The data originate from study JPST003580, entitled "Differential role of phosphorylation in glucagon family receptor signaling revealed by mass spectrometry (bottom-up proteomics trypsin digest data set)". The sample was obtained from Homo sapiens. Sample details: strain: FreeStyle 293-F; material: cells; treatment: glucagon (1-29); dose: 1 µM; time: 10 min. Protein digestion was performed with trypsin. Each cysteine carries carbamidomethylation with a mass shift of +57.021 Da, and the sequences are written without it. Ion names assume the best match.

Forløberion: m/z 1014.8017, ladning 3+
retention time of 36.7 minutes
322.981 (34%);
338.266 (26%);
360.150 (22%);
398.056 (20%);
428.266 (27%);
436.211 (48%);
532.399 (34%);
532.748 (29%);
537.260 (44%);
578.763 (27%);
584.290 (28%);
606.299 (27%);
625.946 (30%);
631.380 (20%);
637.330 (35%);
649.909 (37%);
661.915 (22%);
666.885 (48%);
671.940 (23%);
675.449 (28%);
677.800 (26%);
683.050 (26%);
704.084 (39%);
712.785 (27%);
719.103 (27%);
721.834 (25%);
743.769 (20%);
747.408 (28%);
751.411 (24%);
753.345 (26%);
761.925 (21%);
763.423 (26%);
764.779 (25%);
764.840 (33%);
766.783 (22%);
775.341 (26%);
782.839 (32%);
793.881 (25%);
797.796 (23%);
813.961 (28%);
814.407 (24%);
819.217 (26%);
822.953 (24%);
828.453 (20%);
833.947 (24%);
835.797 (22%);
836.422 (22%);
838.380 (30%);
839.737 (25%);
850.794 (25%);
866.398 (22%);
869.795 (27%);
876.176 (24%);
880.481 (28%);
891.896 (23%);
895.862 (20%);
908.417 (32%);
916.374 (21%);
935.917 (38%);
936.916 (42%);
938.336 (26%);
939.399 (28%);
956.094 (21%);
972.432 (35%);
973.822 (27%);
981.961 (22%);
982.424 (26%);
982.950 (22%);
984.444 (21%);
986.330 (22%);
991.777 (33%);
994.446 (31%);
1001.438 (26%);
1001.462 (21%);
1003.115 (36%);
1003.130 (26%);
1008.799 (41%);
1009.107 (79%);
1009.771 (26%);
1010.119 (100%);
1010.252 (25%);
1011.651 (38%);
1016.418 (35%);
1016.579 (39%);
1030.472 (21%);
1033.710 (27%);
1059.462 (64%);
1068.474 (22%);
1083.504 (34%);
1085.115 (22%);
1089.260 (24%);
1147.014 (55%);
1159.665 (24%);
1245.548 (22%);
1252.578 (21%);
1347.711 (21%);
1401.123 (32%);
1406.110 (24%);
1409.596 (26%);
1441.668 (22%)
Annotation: 436.211 y4, 537.260 y5 +T, 677.800 y13^2, 1441.668 y14 +S, 764.840 y15^2 +S, 838.380 y16^2 +F, 1068.474 b21^2, 532.748 y10-NH3^2, 936.916 y18-H2O^2, 908.417 b18-NH3^2, 972.432 b19-H2O^2, 1059.462 b21-H2O^2, 1008.799 precursor-H2O^3, 1009.107 precursor-NH3^3
First choice: LLEGEDAHLSSSQFSSGSQ[+0.9840]SSRDVTSSSR
Confidence: tentative
Competing matches: LLEGEDAHLSSSQFSSGSQSSRDVTSSSR as its M+1 isotope [speculative]
A deamidated peptide is hard to tell from a heavier isotope of the unmodified one.